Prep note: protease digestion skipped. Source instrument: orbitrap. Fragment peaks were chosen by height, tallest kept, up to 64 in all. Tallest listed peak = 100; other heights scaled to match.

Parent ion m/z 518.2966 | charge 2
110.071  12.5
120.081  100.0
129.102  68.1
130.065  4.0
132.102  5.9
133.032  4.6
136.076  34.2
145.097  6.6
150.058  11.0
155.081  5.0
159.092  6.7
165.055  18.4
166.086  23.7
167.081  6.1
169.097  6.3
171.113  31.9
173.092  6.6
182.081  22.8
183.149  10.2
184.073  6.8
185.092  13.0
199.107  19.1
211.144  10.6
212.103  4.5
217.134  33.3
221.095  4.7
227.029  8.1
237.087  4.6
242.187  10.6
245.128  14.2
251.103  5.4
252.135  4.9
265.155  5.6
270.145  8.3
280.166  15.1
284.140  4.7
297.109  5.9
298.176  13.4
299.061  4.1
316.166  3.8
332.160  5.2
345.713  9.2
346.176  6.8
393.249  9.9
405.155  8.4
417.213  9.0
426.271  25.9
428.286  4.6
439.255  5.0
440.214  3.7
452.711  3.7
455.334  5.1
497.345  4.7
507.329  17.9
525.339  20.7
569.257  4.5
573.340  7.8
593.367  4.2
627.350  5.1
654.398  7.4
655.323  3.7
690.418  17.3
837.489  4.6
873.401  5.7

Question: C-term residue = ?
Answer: Phenylalanine, F.

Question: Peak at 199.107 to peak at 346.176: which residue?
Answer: The residue mass of phenylalanine (F) is 147.068, which matches the gap of 147.069.

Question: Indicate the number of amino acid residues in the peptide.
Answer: The peptide has 9 residues.

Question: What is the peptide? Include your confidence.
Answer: TPFPSLKVF
Posterior probability: 99%

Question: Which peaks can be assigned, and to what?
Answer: 120.081 -> Imm-F, 171.113 -> a2, 426.271 -> internal PSLK, 166.086 -> y1, 525.339 -> internal PSLKV, 199.107 -> b2, 690.418 -> y6, 280.166 -> internal PSL-H2O, 298.176 -> internal PSL, 393.249 -> y3, 345.713 -> y6++, 346.176 -> b3, 265.155 -> y2, 332.160 -> internal FPS, 428.286 -> internal SLKV, 837.489 -> y7, 593.367 -> y5

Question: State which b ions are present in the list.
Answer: b2 and b3.

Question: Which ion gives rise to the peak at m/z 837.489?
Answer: That peak, m/z 837.489, is y7: the last 7 residues (FPSLKVF), charge 1+.